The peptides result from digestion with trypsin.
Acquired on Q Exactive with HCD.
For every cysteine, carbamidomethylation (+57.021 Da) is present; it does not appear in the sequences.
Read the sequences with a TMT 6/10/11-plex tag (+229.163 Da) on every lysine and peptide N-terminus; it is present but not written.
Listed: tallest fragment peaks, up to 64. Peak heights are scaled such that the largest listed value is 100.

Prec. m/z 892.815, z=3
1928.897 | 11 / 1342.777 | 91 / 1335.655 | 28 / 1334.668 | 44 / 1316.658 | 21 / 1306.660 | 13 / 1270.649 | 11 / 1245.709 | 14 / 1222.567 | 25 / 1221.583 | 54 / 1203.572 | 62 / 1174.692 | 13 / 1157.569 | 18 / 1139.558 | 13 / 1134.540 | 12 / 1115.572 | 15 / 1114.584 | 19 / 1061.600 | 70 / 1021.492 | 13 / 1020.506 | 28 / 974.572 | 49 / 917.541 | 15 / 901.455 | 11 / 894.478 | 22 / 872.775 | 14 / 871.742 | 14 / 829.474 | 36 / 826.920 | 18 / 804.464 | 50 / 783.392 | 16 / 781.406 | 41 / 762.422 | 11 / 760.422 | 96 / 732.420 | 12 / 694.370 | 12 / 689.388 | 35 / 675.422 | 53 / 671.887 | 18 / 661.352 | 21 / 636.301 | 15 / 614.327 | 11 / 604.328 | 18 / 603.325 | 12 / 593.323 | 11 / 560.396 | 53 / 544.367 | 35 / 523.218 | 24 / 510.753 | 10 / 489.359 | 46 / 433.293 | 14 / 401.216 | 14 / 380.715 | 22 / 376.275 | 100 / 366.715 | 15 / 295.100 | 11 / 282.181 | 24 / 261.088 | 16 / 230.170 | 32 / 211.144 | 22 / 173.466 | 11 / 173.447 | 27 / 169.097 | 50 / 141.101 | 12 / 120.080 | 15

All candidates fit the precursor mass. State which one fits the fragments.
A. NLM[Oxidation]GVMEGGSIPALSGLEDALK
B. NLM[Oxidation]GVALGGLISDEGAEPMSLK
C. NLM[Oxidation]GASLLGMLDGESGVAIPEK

A
Count the b and y ions that match: 19 for A, 6 for B and 3 for C.

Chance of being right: 99%
Ion assignments:
141.101  internal PA-CO
169.097  internal PA
211.144  internal IP
230.170  cleaved tag
261.088  internal ME
282.181  internal IPA
376.275  y1
489.359  y2
560.396  y3
604.328  b3
661.352  b4
671.887  y11²⁺
675.422  y4
760.422  b5
804.464  y5
917.541  y6
974.572  y7
1020.506  b7
1061.600  y8
1134.540  b9
1174.692  y9
1203.572  b10-H2O
1221.583  b10
1245.709  y10
1306.660  a11
1316.658  b11-H2O
1334.668  b11
1342.777  y11